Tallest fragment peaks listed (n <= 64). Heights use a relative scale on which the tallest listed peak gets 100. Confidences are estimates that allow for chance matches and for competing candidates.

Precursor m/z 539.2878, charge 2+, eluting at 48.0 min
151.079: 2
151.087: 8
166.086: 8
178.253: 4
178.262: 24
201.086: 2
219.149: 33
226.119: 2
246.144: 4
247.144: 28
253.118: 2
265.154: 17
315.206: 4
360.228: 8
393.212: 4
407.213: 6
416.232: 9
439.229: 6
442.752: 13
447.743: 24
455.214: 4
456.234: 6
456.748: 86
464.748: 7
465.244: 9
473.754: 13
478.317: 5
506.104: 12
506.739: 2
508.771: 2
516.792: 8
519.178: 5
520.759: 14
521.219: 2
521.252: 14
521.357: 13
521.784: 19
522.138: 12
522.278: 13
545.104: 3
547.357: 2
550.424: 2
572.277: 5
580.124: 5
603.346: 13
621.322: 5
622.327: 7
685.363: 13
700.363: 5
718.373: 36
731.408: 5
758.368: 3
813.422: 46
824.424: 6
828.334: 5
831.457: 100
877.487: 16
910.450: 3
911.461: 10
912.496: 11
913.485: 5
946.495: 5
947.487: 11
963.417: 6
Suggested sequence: AESQRLQVF
Confidence: very strong, 99%
Lower-ranked matches: none
Elemental formula: C47H76N14O15
Bonds covered: 5 of 8
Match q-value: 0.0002
Source protein: Phosphorylase b kinase regulatory subunit beta (PHKB, Q93100)
Organism: Homo sapiens
Neutral mass: 1076.561 Da
Fragment ions:
151.079: 2 <?>
151.087: 8 <?>
166.086: 8 <y1>
178.253: 4 <?>
178.262: 24 <?>
201.086: 2 <b2>
219.149: 33 <?>
226.119: 2 <?>
246.144: 4 <?>
247.144: 28 <?>
253.118: 2 <?>
265.154: 17 <y2>
315.206: 4 <?>
360.228: 8 <?>
393.212: 4 <y3>
407.213: 6 <b7++>
416.232: 9 <?>
439.229: 6 <?>
442.752: 13 <?>
447.743: 24 <b8-H2O++>
455.214: 4 <?>
456.234: 6 <?>
456.748: 86 <b8++>
464.748: 7 <?>
465.244: 9 <?>
473.754: 13 <?>
478.317: 5 <?>
506.104: 12 <?>
506.739: 2 <?>
508.771: 2 <?>
516.792: 8 <?>
519.178: 5 <?>
520.759: 14 <?>
521.219: 2 <?>
521.252: 14 <?>
521.357: 13 <?>
521.784: 19 <?>
522.138: 12 <?>
522.278: 13 <?>
545.104: 3 <?>
547.357: 2 <?>
550.424: 2 <?>
572.277: 5 <b5>
580.124: 5 <?>
603.346: 13 <?>
621.322: 5 <?>
622.327: 7 <?>
685.363: 13 <b6>
700.363: 5 <?>
718.373: 36 <?>
731.408: 5 <?>
758.368: 3 <?>
813.422: 46 <b7>
824.424: 6 <?>
828.334: 5 <?>
831.457: 100 <?>
877.487: 16 <y7>
910.450: 3 <?>
911.461: 10 <?>
912.496: 11 <b8>
913.485: 5 <?>
946.495: 5 <?>
947.487: 11 <?>
963.417: 6 <?>
Likely also present: VFIDKQTNL/2 at m/z 539.30, with 246.144: y2; 247.144: b2; 360.228: b3; 603.346: b5; 718.373: y6; 731.408: b6; 831.457: y7; 946.495: b8

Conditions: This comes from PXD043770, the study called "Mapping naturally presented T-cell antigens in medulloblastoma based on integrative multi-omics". The sample material stems from Homo sapiens. Experimental condition: material: brain tumor tissue; clinical group: medulloblastoma; extract: HLA class I immunoprecipitation (W6/32). Prep note: protease digestion skipped. For these measurements the instrument was Orbitrap Fusion Lumos and fragmentation was done by CID.